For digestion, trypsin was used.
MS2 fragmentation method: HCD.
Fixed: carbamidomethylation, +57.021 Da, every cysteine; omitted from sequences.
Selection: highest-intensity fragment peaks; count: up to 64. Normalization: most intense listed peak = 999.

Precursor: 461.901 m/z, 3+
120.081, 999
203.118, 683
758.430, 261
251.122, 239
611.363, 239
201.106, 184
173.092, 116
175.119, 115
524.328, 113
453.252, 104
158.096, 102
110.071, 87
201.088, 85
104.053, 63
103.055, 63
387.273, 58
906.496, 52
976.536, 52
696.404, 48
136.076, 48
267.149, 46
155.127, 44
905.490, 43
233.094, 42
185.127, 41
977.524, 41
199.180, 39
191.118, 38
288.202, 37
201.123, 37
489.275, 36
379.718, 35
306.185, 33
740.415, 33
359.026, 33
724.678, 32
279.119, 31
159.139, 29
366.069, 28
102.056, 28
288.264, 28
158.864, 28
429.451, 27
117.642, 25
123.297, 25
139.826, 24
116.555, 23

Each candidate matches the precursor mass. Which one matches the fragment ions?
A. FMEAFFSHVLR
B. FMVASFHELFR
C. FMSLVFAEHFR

A.

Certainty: 0.99
Identified fragments:
ion	m/z
imm. E	102.06
imm. M	104.05
imm. H	110.07
imm. F	120.08
internal EA-CO	173.09
y1	175.12
internal EA	201.09
a2	251.12
b2	279.12
y2	288.20
y5++	306.19
y6++	379.72
y3	387.27
y7++	453.25
y4	524.33
y5	611.36
y6-H2O	740.42
y6	758.43
y7	905.49
y8	976.54